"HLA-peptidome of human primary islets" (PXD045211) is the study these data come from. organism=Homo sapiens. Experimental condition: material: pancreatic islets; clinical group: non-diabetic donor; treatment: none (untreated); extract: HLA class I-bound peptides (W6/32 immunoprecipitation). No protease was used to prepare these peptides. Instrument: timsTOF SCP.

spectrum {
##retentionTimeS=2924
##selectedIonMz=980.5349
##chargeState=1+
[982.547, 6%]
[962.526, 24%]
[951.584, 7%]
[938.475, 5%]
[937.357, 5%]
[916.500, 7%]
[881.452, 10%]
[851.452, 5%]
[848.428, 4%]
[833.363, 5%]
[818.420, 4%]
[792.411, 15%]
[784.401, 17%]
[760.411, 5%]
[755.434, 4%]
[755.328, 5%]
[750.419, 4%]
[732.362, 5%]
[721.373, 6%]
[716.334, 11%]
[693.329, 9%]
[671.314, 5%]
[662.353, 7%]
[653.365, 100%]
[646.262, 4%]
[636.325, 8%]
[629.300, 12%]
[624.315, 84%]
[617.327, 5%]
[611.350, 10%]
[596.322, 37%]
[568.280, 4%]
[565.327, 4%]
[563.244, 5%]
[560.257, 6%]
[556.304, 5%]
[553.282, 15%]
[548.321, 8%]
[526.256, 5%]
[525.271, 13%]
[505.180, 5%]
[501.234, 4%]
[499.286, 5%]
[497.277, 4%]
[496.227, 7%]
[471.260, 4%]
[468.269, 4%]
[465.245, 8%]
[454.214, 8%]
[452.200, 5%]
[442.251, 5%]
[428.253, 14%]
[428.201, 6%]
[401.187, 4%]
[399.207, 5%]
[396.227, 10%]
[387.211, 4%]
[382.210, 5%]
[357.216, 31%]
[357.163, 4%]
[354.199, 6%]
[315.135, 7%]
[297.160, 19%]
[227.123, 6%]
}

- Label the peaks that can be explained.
  int. PQA at 297.16 | int. MPQ at 357.16 | y4 at 357.22 | int. MPQA at 428.20 | y5 at 428.25 | int. PMPQ at 454.21 | int. PQAPA at 465.25 | b5 at 553.28 | y6 at 556.30 | a6 at 596.32 | b6 at 624.32 | y7-NH3 at 636.33 | y7 at 653.37 | b7 at 721.37 | y8 at 784.40 | b8 at 792.41 | y9 at 881.45 | prec-H2O at 962.53

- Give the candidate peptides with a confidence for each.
  VPMPQAPAGL - 99%

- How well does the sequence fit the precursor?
  The calculated m/z equals 980.5234; accordingly, the error equals +11.8 ppm.